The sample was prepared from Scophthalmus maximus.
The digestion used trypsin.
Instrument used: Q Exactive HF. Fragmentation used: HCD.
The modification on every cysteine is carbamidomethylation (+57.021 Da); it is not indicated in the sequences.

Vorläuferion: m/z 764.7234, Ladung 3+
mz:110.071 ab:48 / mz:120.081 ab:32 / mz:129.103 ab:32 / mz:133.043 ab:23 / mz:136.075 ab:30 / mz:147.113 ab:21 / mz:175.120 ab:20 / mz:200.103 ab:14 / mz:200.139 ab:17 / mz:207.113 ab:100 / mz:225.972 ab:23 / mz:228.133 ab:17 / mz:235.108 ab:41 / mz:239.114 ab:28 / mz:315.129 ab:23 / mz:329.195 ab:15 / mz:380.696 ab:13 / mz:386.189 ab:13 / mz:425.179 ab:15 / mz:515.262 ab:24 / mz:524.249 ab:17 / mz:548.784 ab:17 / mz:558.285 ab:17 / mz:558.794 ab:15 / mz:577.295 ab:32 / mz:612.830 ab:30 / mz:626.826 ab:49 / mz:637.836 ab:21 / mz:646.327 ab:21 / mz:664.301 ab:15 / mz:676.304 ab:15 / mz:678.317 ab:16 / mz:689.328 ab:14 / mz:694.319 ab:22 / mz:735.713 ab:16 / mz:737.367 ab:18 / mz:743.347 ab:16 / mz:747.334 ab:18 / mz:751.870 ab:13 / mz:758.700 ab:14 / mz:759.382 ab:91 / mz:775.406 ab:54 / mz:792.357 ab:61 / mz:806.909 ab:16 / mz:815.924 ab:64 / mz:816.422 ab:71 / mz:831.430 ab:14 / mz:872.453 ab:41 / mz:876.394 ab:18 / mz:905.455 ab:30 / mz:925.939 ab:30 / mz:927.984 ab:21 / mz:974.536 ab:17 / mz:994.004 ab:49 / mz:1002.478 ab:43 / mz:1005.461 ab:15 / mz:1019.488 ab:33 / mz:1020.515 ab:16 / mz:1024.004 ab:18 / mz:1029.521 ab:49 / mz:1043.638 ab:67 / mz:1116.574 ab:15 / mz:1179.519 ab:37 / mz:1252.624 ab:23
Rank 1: SFADQLIGADHYAKPEIFNR (99%)
Mods: none; Theoretical neutral mass: 2291.1335 Da; Precursor error: +6.5 ppm; Matched intensity: 48%; Backbone bonds with an ion: 11 of 19; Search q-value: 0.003; Order not fixed by the main ion series: D4-Q5, G8-D10, H11-Y12, A13-K14, P15-F18
Marked peaks: {"y1": 175.120, "y8": 974.536, "y10++": 637.836, "y14++": 815.924, "y15++": 872.453, "y17++": 994.004, "y18++": 1029.521, "y19+++": 735.713, "b2": 235.108, "b7": 775.406, "b14++": 759.382, "b18++": 1002.478, "y14-H2O++": 806.909, "y16-NH3++": 927.984, "y18-H2O++": 1020.515, "a2": 207.113, "int(AK)": 200.139, "int(ADQ)": 315.129, "imm(H)": 110.071, "imm(F)": 120.081, "imm(Y)": 136.075, "y14++ isotope": 816.422}